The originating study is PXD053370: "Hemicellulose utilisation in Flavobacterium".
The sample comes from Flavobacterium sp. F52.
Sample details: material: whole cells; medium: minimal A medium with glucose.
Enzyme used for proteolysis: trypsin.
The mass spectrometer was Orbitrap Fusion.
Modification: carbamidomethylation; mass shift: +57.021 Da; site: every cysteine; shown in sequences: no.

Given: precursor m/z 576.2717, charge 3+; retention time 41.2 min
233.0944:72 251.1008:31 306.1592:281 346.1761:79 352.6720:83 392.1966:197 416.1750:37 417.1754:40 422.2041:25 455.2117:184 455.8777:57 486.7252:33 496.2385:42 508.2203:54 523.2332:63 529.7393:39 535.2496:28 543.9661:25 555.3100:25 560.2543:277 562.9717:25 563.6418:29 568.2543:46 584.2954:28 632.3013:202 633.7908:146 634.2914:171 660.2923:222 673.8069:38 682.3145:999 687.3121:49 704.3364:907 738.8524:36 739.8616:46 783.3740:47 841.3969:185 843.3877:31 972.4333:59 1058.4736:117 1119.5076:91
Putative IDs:
1) YSIPFFMHPVSDMR: 99%
Modifications: none
Error: -4.3 ppm
Intensity explained: 83%
Backbone bonds with an ion: 9 of 13
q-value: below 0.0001
Precursor neutral mass: 1725.793 Da
Marked peaks:
| m/z | ion |
|---|---|
| 682.31 | y11^2+ |
| 704.34 | y6 |
| 306.16 | y2 |
| 560.25 | y9^2+ |
| 660.29 | internal-PFFMH |
| 392.20 | internal-PFF |
| 841.40 | y7 |
| 455.21 | y11^3+ |
| 634.29 | y10^2+ iso1 |
| 633.79 | y10^2+ |
| 1119.51 | y9 |
| 352.67 | y6^2+ |
| 346.18 | b3-H2O |
| 233.09 | b2-H2O |
| 523.23 | internal-PFFM |
| 972.43 | y8 |
| 508.22 | y4 |
| 687.31 | y6-NH3 |
| 673.81 | y11-NH3^2+ |
| 416.18 | internal-FMH |
| 738.85 | y12^2+ |
| 486.73 | y8^2+ |
| 251.10 | b2 |